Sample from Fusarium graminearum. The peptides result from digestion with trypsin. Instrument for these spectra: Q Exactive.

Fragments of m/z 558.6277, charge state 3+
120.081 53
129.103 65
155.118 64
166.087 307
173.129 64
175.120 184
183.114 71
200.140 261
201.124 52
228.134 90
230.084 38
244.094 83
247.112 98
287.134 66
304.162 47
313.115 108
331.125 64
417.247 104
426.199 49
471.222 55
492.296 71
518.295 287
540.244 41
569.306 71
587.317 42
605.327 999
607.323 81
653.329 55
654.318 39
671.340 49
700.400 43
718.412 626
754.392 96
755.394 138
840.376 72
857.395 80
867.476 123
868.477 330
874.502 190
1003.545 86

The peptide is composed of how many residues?
Length: 15 residues.

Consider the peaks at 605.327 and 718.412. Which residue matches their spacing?
That is a gap of 113.085, so it matches leucine or isoleucine (L/I) (residue mass 113.084).

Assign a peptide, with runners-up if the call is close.
NINESLEGVISTLER
Certainty: 99%
Other possibilities: none

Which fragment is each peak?
173.129 -> int(SL-CO) | 175.120 -> y1+ | 183.114 -> int(SL-H2O) | 200.140 -> a2+ | 201.124 -> int(SL) | 228.134 -> b2+ | 244.094 -> int(NE) | 287.134 -> y2-NH3+ | 304.162 -> y2+ | 313.115 -> int(NES-H2O) | 331.125 -> int(NES) | 417.247 -> y3+ | 471.222 -> b4+ | 518.295 -> y4+ | 540.244 -> b5-H2O+ | 587.317 -> y5-H2O+ | 605.327 -> y5+ | 653.329 -> b6-H2O+ | 654.318 -> b6-NH3+ | 671.340 -> b6+ | 700.400 -> y6-H2O+ | 718.412 -> y6+ | 840.376 -> b8-NH3+ | 857.395 -> b8+ | 874.502 -> y8+ | 1003.545 -> y9+
Likely co-fragmented peptide: VM(+15.99)LFDLFGR (2+), giving 247.112 -> b2+ | 492.296 -> y4+ | 607.323 -> y5+ | 754.392 -> y6+ | 867.476 -> y7+